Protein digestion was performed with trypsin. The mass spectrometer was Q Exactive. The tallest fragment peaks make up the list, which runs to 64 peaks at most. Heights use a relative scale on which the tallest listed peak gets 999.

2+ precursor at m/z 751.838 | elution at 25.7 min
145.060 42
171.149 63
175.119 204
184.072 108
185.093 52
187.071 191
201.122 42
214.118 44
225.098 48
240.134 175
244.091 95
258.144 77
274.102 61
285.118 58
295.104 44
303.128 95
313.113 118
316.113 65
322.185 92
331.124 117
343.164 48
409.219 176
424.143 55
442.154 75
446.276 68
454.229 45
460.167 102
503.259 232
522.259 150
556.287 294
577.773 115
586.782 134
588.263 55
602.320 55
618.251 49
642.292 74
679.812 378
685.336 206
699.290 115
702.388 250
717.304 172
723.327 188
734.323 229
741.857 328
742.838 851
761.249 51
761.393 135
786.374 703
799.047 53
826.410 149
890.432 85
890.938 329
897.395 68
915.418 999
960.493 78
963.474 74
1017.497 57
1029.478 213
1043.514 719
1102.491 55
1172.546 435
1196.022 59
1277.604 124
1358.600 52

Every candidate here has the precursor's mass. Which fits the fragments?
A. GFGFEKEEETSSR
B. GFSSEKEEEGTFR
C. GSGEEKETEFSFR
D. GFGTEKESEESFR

The answer is C, GSGEEKETEFSFR. Looking at matched b and y ions, we get 2 for A, 3 for B, 18 for C and 4 for D.

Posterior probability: 0.99
Fragment annotation: {"y1": 175.12, "y2": 322.19, "y3": 409.22, "y4": 556.29, "y5": 685.34, "y6": 786.37, "y7": 915.42, "y8": 1043.51, "y8 2+": 522.26, "y9": 1172.55, "y9 2+": 586.78, "y11 2+": 679.81, "y12 2+": 723.33, "b2": 145.06, "b4": 331.12, "b5": 460.17, "b6": 588.26, "b7": 717.30, "y7-H2O": 897.40, "y9-H2O 2+": 577.77, "y10-H2O 2+": 642.29, "b3-H2O": 184.07, "b4-H2O": 313.11, "b5-H2O": 442.15, "b7-H2O": 699.29, "a4": 303.13, "precursor-H2O 2+": 742.84, "internal-GE": 187.07, "internal-EK-H2O": 240.13, "internal-EK": 258.14, "internal-SGE": 274.10, "internal-GEE": 316.11}